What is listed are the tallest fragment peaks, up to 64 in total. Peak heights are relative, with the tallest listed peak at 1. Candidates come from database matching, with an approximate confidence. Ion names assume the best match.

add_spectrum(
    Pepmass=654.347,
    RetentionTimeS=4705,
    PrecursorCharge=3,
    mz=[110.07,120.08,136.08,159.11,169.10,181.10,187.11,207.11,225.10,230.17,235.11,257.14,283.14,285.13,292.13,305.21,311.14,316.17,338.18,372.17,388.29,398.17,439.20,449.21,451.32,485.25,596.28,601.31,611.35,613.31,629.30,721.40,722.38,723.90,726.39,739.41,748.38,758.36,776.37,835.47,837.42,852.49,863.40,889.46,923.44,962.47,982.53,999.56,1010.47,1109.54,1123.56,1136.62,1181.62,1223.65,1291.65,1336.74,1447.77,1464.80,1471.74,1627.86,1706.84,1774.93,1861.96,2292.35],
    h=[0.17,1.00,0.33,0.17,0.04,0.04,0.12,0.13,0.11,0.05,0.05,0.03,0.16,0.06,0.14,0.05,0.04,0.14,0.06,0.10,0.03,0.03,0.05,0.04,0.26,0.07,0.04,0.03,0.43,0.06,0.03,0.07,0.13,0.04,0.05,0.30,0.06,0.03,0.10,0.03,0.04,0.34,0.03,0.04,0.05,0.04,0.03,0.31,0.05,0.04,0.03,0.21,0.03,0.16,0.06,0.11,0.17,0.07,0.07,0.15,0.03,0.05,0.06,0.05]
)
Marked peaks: 451.32 y1, 611.35 y2, 739.41 y3, 852.49 y4, 999.56 y5, 1136.62 y6, 1223.65 y7, 1336.74 y8, 1464.80 y9, 1627.86 y10, 1774.93 y11, 1861.96 y12, 187.11 b2, 962.47 b8, 1109.54 b9, 721.40 y3-H2O, 722.38 y3-NH3, 835.47 y4-NH3, 982.53 y5-NH3, 1447.77 y9-NH3, 723.90 y9-H2O 2+, 169.10 b2-H2O, 316.17 b3-H2O, 159.11 a2, 207.11 internal SF-CO, 225.10 internal SH, 235.11 internal SF, 257.14 internal HF-CO, 283.14 internal FY-CO, 285.13 internal HF, 292.13 internal YQ, 311.14 internal FY, 338.18 internal LSH, 372.17 internal SHF, 398.17 internal SFY, 439.20 internal FYQ, 485.25 internal LSHF, 110.07 Imm-H, 120.08 Imm-F, 136.08 Imm-Y, 305.21 tag ion
Interpretation: VSFYQLSHFLQC(cam)K(tmtpro)
Posterior probability: 0.99
Modified residues: carbamidomethylation on C12 and a TMTpro tag on K13
Intensity explained: 85%
Bonds covered: 12 of 12
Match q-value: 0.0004
Observed mass: 1960.019 Da
Residues the ladder does not order: none

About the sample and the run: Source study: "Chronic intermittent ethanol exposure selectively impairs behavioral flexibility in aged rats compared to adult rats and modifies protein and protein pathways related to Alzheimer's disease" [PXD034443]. The material is from Rattus norvegicus. Experimental condition: material: hippocampus; time: young adult (8 weeks old at start); tmt mix: ethanol gavage and water gavage rats; fraction: 17. The proteins were cleaved with trypsin. Analysis was carried out on Q Exactive HF.